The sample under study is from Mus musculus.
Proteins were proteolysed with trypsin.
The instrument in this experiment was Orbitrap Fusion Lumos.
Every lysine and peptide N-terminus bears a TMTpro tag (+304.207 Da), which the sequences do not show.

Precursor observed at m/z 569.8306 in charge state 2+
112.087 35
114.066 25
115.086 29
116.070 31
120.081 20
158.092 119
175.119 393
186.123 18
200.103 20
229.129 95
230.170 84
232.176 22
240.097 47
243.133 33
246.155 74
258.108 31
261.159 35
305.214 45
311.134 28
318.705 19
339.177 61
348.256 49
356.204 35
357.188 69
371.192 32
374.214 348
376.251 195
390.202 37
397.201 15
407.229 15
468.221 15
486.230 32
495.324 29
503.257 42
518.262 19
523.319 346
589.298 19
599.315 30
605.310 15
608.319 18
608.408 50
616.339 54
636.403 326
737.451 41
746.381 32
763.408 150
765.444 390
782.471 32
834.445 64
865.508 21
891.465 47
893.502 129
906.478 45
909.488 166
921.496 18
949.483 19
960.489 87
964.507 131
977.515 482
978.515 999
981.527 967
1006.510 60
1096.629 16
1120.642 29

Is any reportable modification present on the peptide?
No.

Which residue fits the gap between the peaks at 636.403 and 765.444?
The difference is 129.041, which corresponds to glutamate (E), residue mass 129.043.

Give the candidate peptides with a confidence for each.
1. AFLEQAR (confidence 0.99)

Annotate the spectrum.
175.12 is y1 | 246.16 is y2 | 374.21 is y3 | 503.26 is y4 | 616.34 is y5 | 763.41 is y6 | 376.25 is b1 | 523.32 is b2 | 636.40 is b3 | 765.44 is b4 | 893.50 is b5 | 158.09 is y1-NH3 | 229.13 is y2-NH3 | 356.20 is y3-H2O | 357.19 is y3-NH3 | 486.23 is y4-NH3 | 599.32 is y5-NH3 | 746.38 is y6-NH3 | 348.26 is a1 | 495.32 is a2 | 608.41 is a3 | 737.45 is a4 | 865.51 is a5 | 200.10 is internal QA | 240.10 is internal EQ-H2O | 243.13 is internal LE | 258.11 is internal EQ | 261.16 is internal FL | 371.19 is internal LEQ | 390.20 is internal FLE | 518.26 is internal FLEQ | 112.09 is imm. R-NH3 | 120.08 is imm. F | 305.21 is intact tag

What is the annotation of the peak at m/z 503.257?
m/z 503.257 is identified as y4, representing the last 4 residues (EQAR), charge 1+.

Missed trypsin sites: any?
None.

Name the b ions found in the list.
b1, b2, b3, b4 and b5.